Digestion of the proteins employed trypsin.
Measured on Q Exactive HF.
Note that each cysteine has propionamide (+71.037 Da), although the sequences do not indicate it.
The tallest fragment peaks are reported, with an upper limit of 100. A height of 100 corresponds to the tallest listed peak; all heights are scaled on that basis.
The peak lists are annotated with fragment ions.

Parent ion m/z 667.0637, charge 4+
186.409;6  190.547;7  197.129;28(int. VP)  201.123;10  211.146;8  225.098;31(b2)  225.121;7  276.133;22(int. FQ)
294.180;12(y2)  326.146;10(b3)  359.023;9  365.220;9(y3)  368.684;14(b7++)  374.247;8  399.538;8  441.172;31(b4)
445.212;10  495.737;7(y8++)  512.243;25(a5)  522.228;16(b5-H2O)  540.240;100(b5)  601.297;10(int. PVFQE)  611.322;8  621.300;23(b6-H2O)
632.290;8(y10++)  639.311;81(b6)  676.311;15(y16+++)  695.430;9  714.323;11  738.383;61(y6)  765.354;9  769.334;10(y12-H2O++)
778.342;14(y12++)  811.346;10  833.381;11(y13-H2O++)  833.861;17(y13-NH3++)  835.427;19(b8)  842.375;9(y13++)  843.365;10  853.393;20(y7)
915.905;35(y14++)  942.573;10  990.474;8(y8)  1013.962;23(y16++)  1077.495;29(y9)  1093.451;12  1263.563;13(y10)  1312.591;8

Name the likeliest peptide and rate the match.
SHTDVVPVFQEYWSHDPFEAFK
Confidence in the match: very high